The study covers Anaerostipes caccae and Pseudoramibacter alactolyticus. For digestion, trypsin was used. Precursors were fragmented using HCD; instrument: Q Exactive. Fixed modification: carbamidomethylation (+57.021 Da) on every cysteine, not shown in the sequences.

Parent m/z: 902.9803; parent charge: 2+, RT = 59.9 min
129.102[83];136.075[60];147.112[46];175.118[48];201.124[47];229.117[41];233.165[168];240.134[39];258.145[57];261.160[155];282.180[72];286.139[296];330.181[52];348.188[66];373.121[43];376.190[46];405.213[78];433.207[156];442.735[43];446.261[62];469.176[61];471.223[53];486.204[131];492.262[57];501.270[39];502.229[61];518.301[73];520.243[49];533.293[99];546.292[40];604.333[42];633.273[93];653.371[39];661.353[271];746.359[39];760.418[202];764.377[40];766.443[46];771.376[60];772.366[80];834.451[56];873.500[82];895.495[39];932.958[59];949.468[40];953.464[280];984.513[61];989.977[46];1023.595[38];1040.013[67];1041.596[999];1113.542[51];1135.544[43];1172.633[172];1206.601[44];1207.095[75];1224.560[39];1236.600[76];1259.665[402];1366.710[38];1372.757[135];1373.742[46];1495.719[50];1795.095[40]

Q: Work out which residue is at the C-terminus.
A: Lysine, written K.

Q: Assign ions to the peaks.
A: y1-H2O 129.10, y1 147.11, int. LS 201.12, int. DL 229.12, int. LF-CO 233.17, a3 258.15, int. LF 261.16, int. PAI 282.18, b3 286.14, a4 405.21, b4 433.21, y4 446.26, a5 518.30, y5 533.29, b5 546.29, y6 604.33, y7 661.35, b7-H2O 746.36, y8 760.42, y9 873.50, y11 1041.60, y12 1172.63, y13 1259.67, y14 1372.76

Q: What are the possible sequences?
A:
* GDLFLSMPAIVGASGIEK (0.99)

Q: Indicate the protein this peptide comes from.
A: L-lactate dehydrogenase (ldh, E6MHG5, Pseudoramibacter alactolyticus), residues 270 to 287.

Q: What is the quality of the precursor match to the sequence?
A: The m/z should be 902.9793 in theory, so the error is +1.1 ppm.

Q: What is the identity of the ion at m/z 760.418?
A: The m/z 760.418 peak is y8, meaning the last 8 residues (VGASGIEK), charge 1+.

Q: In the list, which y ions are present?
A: y1, y4, y5, y6, y7, y8, y9, y11, y12, y13 and y14.